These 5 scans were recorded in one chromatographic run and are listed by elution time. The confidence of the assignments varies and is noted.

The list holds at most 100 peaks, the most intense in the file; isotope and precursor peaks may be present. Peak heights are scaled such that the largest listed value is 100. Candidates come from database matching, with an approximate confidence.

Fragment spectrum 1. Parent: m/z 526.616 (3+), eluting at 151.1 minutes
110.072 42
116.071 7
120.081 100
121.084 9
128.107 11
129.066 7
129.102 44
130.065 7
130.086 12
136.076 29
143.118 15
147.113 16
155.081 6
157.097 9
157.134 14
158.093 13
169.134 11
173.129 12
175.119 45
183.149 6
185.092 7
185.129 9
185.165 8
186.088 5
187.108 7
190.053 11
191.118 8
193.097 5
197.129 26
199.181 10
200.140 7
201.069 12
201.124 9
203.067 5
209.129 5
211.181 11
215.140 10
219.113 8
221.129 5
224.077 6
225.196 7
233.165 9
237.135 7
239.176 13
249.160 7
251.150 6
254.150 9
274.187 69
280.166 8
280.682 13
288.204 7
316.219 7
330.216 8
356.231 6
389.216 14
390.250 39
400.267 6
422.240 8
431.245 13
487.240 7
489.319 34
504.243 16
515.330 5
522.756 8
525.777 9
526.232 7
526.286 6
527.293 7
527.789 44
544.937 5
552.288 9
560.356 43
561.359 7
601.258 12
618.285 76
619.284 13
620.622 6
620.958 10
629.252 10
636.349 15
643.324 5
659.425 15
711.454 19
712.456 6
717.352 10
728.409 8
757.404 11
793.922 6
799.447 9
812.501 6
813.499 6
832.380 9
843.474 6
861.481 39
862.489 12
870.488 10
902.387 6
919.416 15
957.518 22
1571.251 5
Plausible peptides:
1) [+26.0157]-LLHVAVSDVNDDVR | moderate, 80%
Explained peaks: {"110.072": "immonium H", "158.093": "y1-NH3", "175.119": "y1", "187.108": "VS internal", "203.067": "SD internal", "225.196": "a2", "237.135": "HV internal", "251.150": "LH internal", "274.187": "y2", "280.682": "b5 2+", "330.216": "b6 2+", "389.216": "y3", "390.250": "b3", "422.240": "b8-H2O 2+", "431.245": "b8 2+", "489.319": "b4", "504.243": "y4", "560.356": "b5", "561.359": "b5 13C", "601.258": "y5-NH3", "618.285": "y5", "619.284": "y5 13C", "659.425": "b6", "717.352": "y6", "832.380": "y7", "843.474": "b8-H2O", "861.481": "b8", "862.489": "b8 13C", "902.387": "y8-NH3", "919.416": "y8"}

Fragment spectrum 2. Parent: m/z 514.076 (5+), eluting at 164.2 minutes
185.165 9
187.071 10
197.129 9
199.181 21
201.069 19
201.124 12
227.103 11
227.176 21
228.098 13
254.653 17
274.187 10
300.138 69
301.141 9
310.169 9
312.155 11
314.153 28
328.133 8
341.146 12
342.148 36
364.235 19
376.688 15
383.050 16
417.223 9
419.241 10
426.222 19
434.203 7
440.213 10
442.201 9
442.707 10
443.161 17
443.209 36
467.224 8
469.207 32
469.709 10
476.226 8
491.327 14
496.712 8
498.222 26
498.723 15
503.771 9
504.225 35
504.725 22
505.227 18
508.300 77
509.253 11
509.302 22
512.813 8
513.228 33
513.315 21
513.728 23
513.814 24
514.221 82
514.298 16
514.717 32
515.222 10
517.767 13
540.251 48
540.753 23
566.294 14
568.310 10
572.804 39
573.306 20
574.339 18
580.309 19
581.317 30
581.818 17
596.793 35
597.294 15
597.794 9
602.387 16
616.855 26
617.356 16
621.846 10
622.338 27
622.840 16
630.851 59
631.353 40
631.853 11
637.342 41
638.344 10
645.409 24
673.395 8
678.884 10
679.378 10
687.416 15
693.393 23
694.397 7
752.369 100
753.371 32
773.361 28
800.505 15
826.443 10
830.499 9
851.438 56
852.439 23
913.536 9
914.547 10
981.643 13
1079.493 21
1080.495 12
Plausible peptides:
1) IIHTDIKPENVLLC[+125.0477]VDEPHVR selected as M+1 | very strong, 99%
PTMs: N-ethylmaleimide on C14
Theoretical neutral mass: 2564.3421 Da
Bonds covered: 13 of 20
Explained peaks: {"199.181": "a2", "227.103": "PE internal", "227.176": "b2", "254.653": "y4 2+", "274.187": "y2", "300.138": "C[+125.0477]V-CO internal", "301.141": "C[+125.0477]V-CO internal 13C", "310.169": "y5-H2O 2+", "314.153": "LC[+125.0477]-CO internal", "328.133": "C[+125.0477]V internal", "341.146": "PEN internal", "342.148": "LC[+125.0477] internal", "364.235": "b3", "376.688": "y6 2+", "426.222": "y7 2+", "440.213": "PENV internal", "443.161": "C[+125.0477]VD internal", "467.224": "IHTD internal", "508.300": "y4", "509.302": "y4 13C", "540.251": "y8 2+", "540.753": "y8 2+ 13C", "572.804": "b10-NH3 2+", "573.306": "b10-NH3 2+ 13C", "580.309": "b5", "581.317": "b10 2+", "581.818": "b10 2+ 13C", "596.793": "y9 2+", "597.294": "y9 2+ 13C", "597.794": "y9 2+ 13C2", "621.846": "b11-H2O 2+", "622.338": "b11-NH3 2+", "622.840": "b11-NH3 2+ 13C", "630.851": "b11 2+", "631.353": "b11 2+ 13C", "631.853": "b11 2+ 13C2", "637.342": "y5", "638.344": "y5 13C", "678.884": "b12-NH3 2+", "693.393": "b6", "694.397": "b6 13C", "752.369": "y6", "753.371": "y6 13C", "851.438": "y7", "852.439": "y7 13C", "1079.493": "y8", "1080.495": "y8 13C"}

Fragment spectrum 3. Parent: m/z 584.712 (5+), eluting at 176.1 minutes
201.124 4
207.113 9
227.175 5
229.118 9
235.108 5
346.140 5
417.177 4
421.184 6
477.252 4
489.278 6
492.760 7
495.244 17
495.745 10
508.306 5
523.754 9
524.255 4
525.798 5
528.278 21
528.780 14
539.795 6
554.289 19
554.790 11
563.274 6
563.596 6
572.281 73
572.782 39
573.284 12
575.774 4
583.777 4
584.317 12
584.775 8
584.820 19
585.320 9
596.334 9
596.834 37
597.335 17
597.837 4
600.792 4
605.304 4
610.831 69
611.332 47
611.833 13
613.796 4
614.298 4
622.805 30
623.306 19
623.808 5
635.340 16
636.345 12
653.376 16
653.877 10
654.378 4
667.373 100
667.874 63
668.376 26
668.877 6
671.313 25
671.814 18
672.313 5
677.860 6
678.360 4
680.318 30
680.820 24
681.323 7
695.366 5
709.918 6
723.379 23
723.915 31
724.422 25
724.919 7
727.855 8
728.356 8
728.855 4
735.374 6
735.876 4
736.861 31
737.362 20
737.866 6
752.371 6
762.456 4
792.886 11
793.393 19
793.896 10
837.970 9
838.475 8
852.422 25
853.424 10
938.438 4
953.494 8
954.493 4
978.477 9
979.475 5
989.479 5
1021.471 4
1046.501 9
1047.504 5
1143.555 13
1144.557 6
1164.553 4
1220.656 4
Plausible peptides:
1) AAAGFEHRLPGLLIIDTPGHESFSNLR selected as M+1 | very strong, 99%
PTMs: none
Theoretical neutral mass: 2917.5199 Da
Bonds covered: 13 of 26
Explained peaks: {"201.124": "ID-CO internal", "207.113": "SF-CO internal", "227.175": "LL internal", "229.118": "ID internal", "235.108": "SF internal", "421.184": "PGHE internal", "477.252": "b9 2+", "489.278": "y4", "495.244": "y8 2+", "495.745": "y8 2+ 13C", "523.754": "y9 2+", "524.255": "y9 2+ 13C", "554.289": "b11 2+", "554.790": "b11 2+ 13C", "563.274": "y10-H2O 2+", "572.281": "y10 2+", "572.782": "y10 2+ 13C", "573.284": "y10 2+ 13C2", "610.831": "b12 2+", "611.332": "b12 2+ 13C", "611.833": "b12 2+ 13C2", "613.796": "y11-H2O 2+", "614.298": "y11-H2O 2+ 13C", "622.805": "y11 2+", "623.306": "y11 2+ 13C", "623.808": "y11 2+ 13C2", "667.373": "b13 2+", "667.874": "b13 2+ 13C", "668.376": "b13 2+ 13C2", "668.877": "b13 2+ 13C3", "671.313": "y12-H2O 2+", "671.814": "y12-H2O 2+ 13C", "672.313": "y12-H2O 2+ 13C2", "680.318": "y12 2+", "680.820": "y12 2+ 13C", "681.323": "y12 2+ 13C2", "723.379": "y6", "723.915": "b14 2+", "724.422": "b14 2+ 13C", "724.919": "b14 2+ 13C2", "727.855": "y13-H2O 2+", "728.356": "y13-H2O 2+ 13C", "728.855": "y13-H2O 2+ 13C2", "736.861": "y13 2+", "737.362": "y13 2+ 13C", "737.866": "y13 2+ 13C2", "837.970": "b16 2+", "838.475": "b16 2+ 13C", "852.422": "y7", "853.424": "y7 13C", "953.494": "b9", "954.493": "b9 13C", "989.479": "y8", "1046.501": "y9", "1047.504": "y9 13C", "1143.555": "y10", "1144.557": "y10 13C", "1220.656": "b12"}

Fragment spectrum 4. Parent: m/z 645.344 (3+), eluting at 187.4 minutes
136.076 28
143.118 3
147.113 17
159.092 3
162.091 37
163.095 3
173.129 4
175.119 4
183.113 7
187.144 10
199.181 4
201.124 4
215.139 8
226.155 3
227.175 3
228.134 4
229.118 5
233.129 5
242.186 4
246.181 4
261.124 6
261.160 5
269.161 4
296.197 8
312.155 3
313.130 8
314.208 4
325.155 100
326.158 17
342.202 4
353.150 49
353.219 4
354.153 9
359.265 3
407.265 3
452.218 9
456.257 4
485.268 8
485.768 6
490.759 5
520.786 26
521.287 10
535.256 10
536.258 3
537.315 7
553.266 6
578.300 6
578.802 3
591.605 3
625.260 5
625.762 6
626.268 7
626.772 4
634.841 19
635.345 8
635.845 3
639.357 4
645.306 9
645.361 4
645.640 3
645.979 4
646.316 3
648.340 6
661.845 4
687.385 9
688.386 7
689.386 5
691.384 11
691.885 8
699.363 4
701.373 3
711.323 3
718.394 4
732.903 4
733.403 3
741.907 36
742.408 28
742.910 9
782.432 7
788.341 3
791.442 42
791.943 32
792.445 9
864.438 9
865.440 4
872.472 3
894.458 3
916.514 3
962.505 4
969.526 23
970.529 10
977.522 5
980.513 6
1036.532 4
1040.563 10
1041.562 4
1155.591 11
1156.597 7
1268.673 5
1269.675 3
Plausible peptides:
1) [+26.0157]-YYVTIIDAPGHRDFIK | moderate, 80%
Explained peaks: {"136.076": "immonium Y", "147.113": "y1", "162.091": "a1", "163.095": "a1 13C", "173.129": "VT-CO internal", "183.113": "VT-H2O internal", "187.144": "TI-CO internal", "199.181": "II-CO internal", "201.124": "VT internal", "215.139": "TI internal", "227.175": "II internal", "229.118": "ID internal", "242.186": "y2-H2O", "261.160": "FI internal", "296.197": "VTI-H2O internal", "314.208": "VTI internal", "325.155": "a2", "326.158": "a2 13C", "342.202": "IID internal", "353.150": "b2", "354.153": "b2 13C", "407.265": "y3", "452.218": "b3", "485.268": "y8 2+", "485.768": "y8 2+ 13C", "520.786": "y9 2+", "521.287": "y9 2+ 13C", "535.256": "b4-H2O", "536.258": "b4-H2O 13C", "553.266": "b4", "578.300": "y10 2+", "578.802": "y10 2+ 13C", "634.841": "y11 2+", "635.345": "y11 2+ 13C", "635.845": "y11 2+ 13C2", "648.340": "b5-H2O", "691.384": "y12 2+", "691.885": "y12 2+ 13C", "732.903": "y13-H2O 2+", "733.403": "y13-H2O 2+ 13C", "741.907": "y13 2+", "742.408": "y13 2+ 13C", "742.910": "y13 2+ 13C2", "782.432": "y14-H2O 2+", "791.442": "y14 2+", "791.943": "y14 2+ 13C", "792.445": "y14 2+ 13C2", "872.472": "y7", "894.458": "b7", "969.526": "y8", "970.529": "y8 13C", "1040.563": "y9", "1041.562": "y9 13C", "1155.591": "y10", "1156.597": "y10 13C", "1268.673": "y11", "1269.675": "y11 13C"}

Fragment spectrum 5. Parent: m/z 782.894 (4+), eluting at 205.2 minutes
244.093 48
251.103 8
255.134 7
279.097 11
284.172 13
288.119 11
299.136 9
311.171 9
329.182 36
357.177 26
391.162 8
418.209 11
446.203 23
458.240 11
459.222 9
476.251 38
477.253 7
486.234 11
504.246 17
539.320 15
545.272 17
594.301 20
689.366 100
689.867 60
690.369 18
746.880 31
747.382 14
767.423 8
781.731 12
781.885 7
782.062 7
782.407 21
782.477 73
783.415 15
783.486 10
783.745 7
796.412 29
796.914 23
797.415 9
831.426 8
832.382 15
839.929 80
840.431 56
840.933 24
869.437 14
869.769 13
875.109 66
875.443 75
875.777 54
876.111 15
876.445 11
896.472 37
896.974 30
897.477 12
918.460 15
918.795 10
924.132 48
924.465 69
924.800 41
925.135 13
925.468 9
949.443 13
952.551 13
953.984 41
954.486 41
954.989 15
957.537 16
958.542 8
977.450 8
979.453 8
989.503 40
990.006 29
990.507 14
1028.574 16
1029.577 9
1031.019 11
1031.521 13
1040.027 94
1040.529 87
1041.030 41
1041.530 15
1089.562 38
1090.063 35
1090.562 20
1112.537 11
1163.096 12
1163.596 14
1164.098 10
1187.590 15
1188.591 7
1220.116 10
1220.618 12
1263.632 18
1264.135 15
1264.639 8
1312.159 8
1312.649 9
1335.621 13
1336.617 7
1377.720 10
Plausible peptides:
1) GEGLFPSNFVTADLSVDPERLDINQQHK selected as M+2 | very strong, 99%
PTMs: none
Theoretical neutral mass: 3125.5418 Da
Bonds covered: 17 of 27
Protein: Jak pathway signal transduction adaptor molecule (Stam, Q9XTL2)
Residues: 277-304
Explained peaks: {"244.093": "b3", "284.172": "y2", "288.119": "TAD internal", "299.136": "PSN internal", "329.182": "a4", "357.177": "b4", "446.203": "FPSN internal", "476.251": "a5", "477.253": "a5 13C", "486.234": "b5-H2O", "504.246": "b5", "545.272": "PSNFV internal", "689.366": "y11 2+", "689.867": "y11 2+ 13C", "690.369": "y11 2+ 13C2", "746.880": "y12 2+", "747.382": "y12 2+ 13C", "767.423": "y6", "796.412": "y13 2+", "796.914": "y13 2+ 13C", "797.415": "y13 2+ 13C2", "839.929": "y14 2+", "840.431": "y14 2+ 13C", "840.933": "y14 2+ 13C2", "875.109": "y23 3+", "875.443": "y23 3+ 13C", "875.777": "y23 3+ 13C2", "876.111": "y23 3+ 13C3", "896.472": "y15 2+", "896.974": "y15 2+ 13C", "897.477": "y15 2+ 13C2", "924.132": "y24 3+", "924.465": "y24 3+ 13C", "924.800": "y24 3+ 13C2", "925.135": "y24 3+ 13C3", "949.443": "b9", "953.984": "y16 2+", "954.486": "y16 2+ 13C", "954.989": "y16 2+ 13C2", "989.503": "y17 2+", "990.006": "y17 2+ 13C", "990.507": "y17 2+ 13C2", "1031.019": "y18-H2O 2+", "1031.521": "y18-H2O 2+ 13C", "1040.027": "y18 2+", "1040.529": "y18 2+ 13C", "1041.030": "y18 2+ 13C2", "1041.530": "y18 2+ 13C3", "1089.562": "y19 2+", "1090.063": "y19 2+ 13C", "1090.562": "y19 2+ 13C2", "1163.096": "y20 2+", "1163.596": "y20 2+ 13C", "1164.098": "y20 2+ 13C2", "1220.116": "y21 2+", "1220.618": "y21 2+ 13C", "1263.632": "y22 2+", "1264.135": "y22 2+ 13C", "1264.639": "y22 2+ 13C2", "1312.159": "y23 2+", "1335.621": "b13", "1336.617": "b13 13C", "1377.720": "y11"}

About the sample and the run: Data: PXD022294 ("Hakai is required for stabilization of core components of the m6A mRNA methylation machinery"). Biological source: Drosophila melanogaster. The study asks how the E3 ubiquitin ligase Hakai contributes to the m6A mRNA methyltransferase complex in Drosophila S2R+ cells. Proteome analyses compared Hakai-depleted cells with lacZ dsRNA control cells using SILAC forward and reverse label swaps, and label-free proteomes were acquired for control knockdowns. Recorded for this sample: strain: S2R+; material: cells; genotype: control knockdown (lacZ dsRNA). The digest was prepared with trypsin. Spectra were recorded on Q Exactive Plus using HCD fragmentation.